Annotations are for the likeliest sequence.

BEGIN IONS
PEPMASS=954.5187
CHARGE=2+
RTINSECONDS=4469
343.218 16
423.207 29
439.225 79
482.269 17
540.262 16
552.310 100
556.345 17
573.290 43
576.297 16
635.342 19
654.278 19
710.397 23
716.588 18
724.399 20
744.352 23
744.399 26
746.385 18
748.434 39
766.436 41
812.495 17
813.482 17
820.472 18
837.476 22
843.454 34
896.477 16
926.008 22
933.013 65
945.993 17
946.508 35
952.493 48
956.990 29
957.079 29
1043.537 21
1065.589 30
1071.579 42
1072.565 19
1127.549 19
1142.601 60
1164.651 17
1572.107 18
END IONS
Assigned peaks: 573.290 = y5, 744.399 = y6, 843.454 = y7, 1071.579 = y9, 1142.601 = y10, 926.008 = y17^2+, 439.225 = b5, 552.310 = b6, 766.436 = b8, 837.476 = b9, 952.493 = b10, 1065.589 = b11, 1164.651 = b12, 635.342 = b7-18, 748.434 = b8-18, 945.993 = prec-17^2+
Candidates, best first:
1) GGPNIITLADIVK[+43.0058]DPVSR (fairly confident)
Modified residues: carbamylation on K13
Precursor mass error: -13.0 ppm
Explained intensity: 54%
Backbone bonds with an ion: 9 of 17
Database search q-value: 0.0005
Observed mass: 1907.023 Da
Residues the ladder does not order: G2-I5, T7-L8, D14-R18

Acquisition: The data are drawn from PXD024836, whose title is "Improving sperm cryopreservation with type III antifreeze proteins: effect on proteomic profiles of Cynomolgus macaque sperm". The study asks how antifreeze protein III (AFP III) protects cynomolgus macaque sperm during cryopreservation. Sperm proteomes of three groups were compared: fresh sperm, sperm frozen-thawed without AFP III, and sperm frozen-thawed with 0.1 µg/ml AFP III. Sample conditions: organism: Macaca fascicularis; material: sperm. Digestion: trypsin. Instrument of acquisition: timsTOF Pro.